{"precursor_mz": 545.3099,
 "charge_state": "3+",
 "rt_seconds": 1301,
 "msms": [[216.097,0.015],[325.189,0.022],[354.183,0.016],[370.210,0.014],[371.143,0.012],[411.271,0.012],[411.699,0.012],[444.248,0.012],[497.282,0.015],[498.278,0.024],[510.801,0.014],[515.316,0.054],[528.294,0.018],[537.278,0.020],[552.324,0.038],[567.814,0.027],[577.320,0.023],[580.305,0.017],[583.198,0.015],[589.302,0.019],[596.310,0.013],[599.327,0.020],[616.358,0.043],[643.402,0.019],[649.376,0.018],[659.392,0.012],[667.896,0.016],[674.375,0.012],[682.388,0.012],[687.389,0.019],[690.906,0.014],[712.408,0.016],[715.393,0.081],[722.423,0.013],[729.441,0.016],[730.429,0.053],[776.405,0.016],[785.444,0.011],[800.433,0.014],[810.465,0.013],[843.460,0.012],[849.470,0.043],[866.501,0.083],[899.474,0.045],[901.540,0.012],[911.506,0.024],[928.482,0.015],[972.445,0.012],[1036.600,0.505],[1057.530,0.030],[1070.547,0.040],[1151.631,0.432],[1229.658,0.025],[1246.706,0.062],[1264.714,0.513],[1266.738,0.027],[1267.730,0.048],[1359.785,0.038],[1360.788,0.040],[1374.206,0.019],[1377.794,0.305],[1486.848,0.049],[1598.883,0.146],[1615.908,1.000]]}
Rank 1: QQILDGLHLTSRPR (99%)
Modified residues: none
Molecular formula: C70H120N24O21
Calculated mass: 1632.9060 Da
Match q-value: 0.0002
Neutral mass: 1632.908 Da
Ion assignments: 370.210 -> b3 | 444.248 -> b8-H2O²⁺ | 498.278 -> y4-NH3 | 567.814 -> y10-NH3²⁺ | 580.305 -> b5-H2O | 599.327 -> y5-NH3 | 616.358 -> y5 | 712.408 -> y6-NH3 | 729.441 -> y6 | 849.470 -> y7-NH3 | 866.501 -> y7 | 1036.600 -> y9 | 1151.631 -> y10 | 1246.706 -> y11-H2O | 1264.714 -> y11 | 1359.785 -> y12-H2O | 1360.788 -> y12-NH3 | 1377.794 -> y12

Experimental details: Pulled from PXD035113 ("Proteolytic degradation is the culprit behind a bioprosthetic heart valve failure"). Material from Homo sapiens was analysed. The peptides result from digestion with trypsin. The spectra were recorded on maXis.